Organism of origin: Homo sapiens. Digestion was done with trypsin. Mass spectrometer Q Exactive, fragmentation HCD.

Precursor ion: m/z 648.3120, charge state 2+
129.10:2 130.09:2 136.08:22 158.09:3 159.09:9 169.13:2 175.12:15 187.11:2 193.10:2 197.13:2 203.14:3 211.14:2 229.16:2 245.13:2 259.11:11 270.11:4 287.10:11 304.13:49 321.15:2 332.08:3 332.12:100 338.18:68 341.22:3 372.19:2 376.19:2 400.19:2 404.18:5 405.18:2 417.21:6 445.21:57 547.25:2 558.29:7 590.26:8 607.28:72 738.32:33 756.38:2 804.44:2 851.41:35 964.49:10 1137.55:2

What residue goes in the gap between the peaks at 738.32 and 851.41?
Between the peaks lies a gap of 113.09, matching leucine or isoleucine (L/I), for which the residue mass is 113.08.

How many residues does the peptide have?
The peptide is 11 residues long.

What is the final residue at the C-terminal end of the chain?
Arginine, written R.

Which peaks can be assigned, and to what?
m/z 175.12: y1 +R
m/z 607.28: y5
m/z 738.32: y6 +M
m/z 851.41: y7 +L
m/z 964.49: y8 +L
m/z 332.12: b3 +Q[Deamidated]MA
m/z 445.21: b4 +L
m/z 558.29: b5 +L
m/z 158.09: y1-17
m/z 590.26: y5-17
m/z 304.13: a3
m/z 417.21: a4
m/z 245.13: int LM

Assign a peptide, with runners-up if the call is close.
{"Q[Deamidated]MALLMQ[Deamidated]MTAR": "85%", "another sequence or form": "15%"}

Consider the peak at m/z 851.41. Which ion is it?
Peak at m/z 851.41, assigned y7: the last 7 residues (LMQMTAR), charge 1+.